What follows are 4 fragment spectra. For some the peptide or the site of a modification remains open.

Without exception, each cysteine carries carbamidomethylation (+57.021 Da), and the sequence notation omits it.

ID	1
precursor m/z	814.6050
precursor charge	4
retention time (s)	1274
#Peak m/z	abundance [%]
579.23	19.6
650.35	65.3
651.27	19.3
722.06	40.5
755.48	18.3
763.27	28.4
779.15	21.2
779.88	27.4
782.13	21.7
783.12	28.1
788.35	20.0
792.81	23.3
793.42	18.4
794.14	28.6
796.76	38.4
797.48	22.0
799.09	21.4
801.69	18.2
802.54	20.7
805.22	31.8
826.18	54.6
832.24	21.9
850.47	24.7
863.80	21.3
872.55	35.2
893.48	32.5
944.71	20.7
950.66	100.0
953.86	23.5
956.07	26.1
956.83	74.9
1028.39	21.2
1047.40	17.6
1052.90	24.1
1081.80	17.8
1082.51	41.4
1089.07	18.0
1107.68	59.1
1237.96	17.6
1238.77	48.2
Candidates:
- SSSQPSSCCSDPSKPGGNVEGATQSLAEQM(+15.99)R [90%]
Calculated monoisotopic mass: 3254.3874 Da | Precursor mass error: +1.1 ppm | Backbone bonds with an ion: 6 of 30 | Protein: Sequestosome-1 (SQSTM1, Q13501) | Protein's organism: Homo sapiens | Order not shown by the fragments: S1-P15, G16-A22, T23-Q24, E28-R31
Fragment assignments:
579.23 y4
650.35 y5
763.27 y6
850.47 y7
796.76 b15^2+
1089.07 b22^2+
651.27 y5 isotope

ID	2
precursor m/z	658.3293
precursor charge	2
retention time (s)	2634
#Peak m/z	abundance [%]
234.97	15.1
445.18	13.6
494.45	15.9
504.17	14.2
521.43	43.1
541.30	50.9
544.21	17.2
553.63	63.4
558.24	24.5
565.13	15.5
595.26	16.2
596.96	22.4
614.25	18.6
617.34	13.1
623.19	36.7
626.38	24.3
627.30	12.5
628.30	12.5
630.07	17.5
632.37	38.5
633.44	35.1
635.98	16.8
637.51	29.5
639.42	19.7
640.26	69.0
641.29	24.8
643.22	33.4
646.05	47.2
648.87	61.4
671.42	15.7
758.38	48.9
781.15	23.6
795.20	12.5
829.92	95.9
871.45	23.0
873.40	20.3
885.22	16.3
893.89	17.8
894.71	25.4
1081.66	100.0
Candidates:
- SM(+15.99)PLIYWFSR [90%]
Calculated monoisotopic mass: 1314.6431 Da | Precursor mass error: +0.7 ppm | Backbone bonds with an ion: 4 of 9 | Protein: Inositol 1,4,5-trisphosphate-gated calcium channel ITPR3 (ITPR3, Q14573) | Protein's organism: Homo sapiens | Order not shown by the fragments: S1-M2, P3-L4, W7-R10
Fragment assignments:
595.26 y4
758.38 y5
871.45 y6
1081.66 y8
541.30 y8^2+
234.97 b2
445.18 b4
558.24 b5
648.87 precursor-H2O^2+

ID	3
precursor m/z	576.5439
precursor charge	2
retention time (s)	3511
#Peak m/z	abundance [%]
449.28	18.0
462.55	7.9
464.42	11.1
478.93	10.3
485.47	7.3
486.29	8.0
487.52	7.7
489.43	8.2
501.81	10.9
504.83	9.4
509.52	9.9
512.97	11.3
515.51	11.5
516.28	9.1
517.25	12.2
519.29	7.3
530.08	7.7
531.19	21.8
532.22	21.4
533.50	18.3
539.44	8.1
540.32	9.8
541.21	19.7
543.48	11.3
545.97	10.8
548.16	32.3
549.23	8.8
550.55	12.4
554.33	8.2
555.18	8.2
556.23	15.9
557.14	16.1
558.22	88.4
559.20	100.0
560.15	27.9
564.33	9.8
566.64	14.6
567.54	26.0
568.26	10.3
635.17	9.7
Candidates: unknown

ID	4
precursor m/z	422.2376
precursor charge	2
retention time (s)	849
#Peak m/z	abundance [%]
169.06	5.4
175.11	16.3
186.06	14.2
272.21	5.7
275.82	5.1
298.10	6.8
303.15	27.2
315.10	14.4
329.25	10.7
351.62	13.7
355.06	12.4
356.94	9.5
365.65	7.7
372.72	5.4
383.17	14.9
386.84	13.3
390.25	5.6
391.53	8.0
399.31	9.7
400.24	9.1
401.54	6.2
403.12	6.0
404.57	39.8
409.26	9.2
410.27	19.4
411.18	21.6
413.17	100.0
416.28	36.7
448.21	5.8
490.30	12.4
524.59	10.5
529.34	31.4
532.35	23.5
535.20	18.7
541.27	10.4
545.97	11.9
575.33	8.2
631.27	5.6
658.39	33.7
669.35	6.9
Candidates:
- ANELLQR [45%]
- ANEILQR [45%]
I/L variants: identical fragment masses.
Fragment assignments (first sequence):
175.11 y1
303.15 y2
416.28 y3
529.34 y4
658.39 y5
386.84 y6^2+
186.06 b2
315.10 b3
541.27 b5
669.35 b6
169.06 b2-NH3
298.10 b3-NH3
410.27 b4-H2O
411.18 b4-NH3
413.17 precursor-H2O^2+

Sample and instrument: Sample: Homo sapiens. Experimental condition: material: cells; genotype: Flag-p62 K264Q (acetylation-mimic) expression; treatment: pull-down bait Flag-p62-K264Q; extract: Flag-M2 affinity purification. Proteins were cut into peptides with trypsin. Acquired on LTQ Orbitrap Elite with CID. Fragment masses are of low resolution, good to about 0.5 m/z.